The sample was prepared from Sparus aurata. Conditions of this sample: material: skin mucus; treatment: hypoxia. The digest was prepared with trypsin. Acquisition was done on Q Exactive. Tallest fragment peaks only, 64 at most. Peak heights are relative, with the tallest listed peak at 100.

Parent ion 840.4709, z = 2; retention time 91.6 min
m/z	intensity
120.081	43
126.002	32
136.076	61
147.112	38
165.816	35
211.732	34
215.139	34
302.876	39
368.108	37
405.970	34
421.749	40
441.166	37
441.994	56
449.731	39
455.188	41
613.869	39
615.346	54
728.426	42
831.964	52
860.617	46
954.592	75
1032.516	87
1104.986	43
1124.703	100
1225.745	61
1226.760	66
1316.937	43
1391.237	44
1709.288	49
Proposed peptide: TESHTGLILLPITER
Match confidence: strong
Formula: C74H126N20O24 | Observed mass: 1678.927 Da | Order not fixed by the main ion series: T1-H4, G6-L7, P11-R15
Peak identities:
b4+	455.19
y5+	615.35
y6+	728.43
parent-NH3++	831.96
y8+	954.59
y10+	1124.70
y11+	1225.75